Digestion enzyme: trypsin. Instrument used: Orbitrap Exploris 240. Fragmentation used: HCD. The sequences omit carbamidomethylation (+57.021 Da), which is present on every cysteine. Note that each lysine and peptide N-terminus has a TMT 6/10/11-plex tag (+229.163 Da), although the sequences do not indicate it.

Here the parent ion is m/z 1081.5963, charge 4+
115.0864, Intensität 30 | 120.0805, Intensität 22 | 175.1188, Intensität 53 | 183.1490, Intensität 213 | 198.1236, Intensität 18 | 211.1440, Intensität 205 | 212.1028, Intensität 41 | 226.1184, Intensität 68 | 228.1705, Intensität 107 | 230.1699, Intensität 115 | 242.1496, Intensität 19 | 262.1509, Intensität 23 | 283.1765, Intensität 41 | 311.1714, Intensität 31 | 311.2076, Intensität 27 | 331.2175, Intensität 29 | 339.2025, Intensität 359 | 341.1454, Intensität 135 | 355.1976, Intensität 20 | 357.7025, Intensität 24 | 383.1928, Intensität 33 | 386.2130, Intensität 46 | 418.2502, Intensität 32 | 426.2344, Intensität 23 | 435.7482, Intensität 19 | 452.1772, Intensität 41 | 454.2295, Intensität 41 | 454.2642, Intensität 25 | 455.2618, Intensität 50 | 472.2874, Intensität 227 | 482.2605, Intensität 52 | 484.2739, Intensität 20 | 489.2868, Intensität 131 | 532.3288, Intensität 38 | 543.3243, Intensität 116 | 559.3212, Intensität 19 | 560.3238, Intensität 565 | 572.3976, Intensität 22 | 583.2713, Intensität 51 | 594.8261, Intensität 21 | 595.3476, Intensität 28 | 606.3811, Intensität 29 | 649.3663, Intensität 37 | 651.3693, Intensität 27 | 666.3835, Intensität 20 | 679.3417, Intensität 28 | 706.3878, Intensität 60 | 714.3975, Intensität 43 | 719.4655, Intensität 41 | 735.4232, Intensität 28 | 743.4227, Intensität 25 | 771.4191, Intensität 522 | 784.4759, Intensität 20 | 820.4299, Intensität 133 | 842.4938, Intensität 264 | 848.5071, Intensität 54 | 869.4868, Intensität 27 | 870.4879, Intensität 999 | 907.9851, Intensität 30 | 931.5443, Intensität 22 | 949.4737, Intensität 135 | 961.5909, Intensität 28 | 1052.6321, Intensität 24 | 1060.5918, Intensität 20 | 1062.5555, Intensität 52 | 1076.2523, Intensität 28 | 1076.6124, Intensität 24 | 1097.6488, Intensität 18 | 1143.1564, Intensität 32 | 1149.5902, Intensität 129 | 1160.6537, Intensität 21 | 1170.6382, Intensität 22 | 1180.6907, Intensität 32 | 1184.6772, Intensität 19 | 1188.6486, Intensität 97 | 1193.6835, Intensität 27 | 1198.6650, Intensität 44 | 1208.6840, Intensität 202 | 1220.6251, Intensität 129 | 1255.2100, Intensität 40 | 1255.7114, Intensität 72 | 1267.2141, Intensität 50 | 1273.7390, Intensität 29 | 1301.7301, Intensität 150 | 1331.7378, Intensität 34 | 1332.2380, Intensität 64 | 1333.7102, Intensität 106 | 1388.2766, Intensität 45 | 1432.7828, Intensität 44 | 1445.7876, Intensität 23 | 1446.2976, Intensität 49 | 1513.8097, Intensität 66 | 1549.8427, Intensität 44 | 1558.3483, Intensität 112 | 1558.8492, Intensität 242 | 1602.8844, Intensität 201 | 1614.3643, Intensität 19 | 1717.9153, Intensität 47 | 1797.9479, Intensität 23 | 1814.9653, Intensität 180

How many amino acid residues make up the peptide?
The peptide is 37 residues long.

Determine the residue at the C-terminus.
Arginine, written R.

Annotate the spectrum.
y_1 175.1188, y_2 262.1509, y_4 472.2874, y_5 543.3243, y_6 706.3878, y_7 820.4299, y_8 949.4737, y_9 1062.5555, y_10 1149.5902, y_11 1220.6251, y_12 1333.7102, y_13 1432.7828, y_15 1602.8844, y_16 1717.9153, y_17 1814.9653, y_17++ 907.9851, y_19++ 1143.1564, y_20++ 1193.6835, y_21++ 1267.2141, y_22++ 1331.7378, y_23++ 1388.2766, y_24++ 1445.7876, y_26++ 1558.3483, b_1 331.2175, b_2 418.2502, b_3 489.2868, b_4 560.3238, b_6 714.3975, b_7 771.4191, b_8 870.4879, b_11 1208.6840, b_19++ 1198.6650, b_20++ 1255.2100, b_24++ 1446.2976, y_4-NH3 455.2618, y_17-NH3 1797.9479, y_20-H2O++ 1184.6772, y_26-NH3++ 1549.8427, a_4 532.3288, a_7 743.4227, a_8 842.4938, a_11 1180.6907, int. PL-CO 183.1490, int. QP-CO 198.1236, int. PL 211.1440, int. PGG 212.1028, int. QP 226.1184, int. LQ 242.1496, int. PGGV 311.1714, int. PLQ 339.2025, int. PQD 341.1454, int. LPN[Deamidated]G 383.1928, int. PQDL 454.2295, int. PN[Deamidated]GLV 482.2605, int. TKL 572.3976, int. PQDLE 583.2713, int. PN[Deamidated]GLVI 595.3476, int. FTK 606.3811, int. PLQPQD 679.3417, int. FTKL 719.4655, int. EFTK 735.4232, immonium F 120.0805, whole tag 230.1699, b_20++ isotope 1255.7114, y_22++ isotope 1332.2380, y_26++ isotope 1558.8492

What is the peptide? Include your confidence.
- TSAAPGGVPLQPQDLEFTKLPN[Deamidated]GLVIASLENYAPLSR (98%)

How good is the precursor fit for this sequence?
The m/z should be 1081.5965 in theory, so the error is -0.2 ppm.

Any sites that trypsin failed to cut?
1 missed: after K19.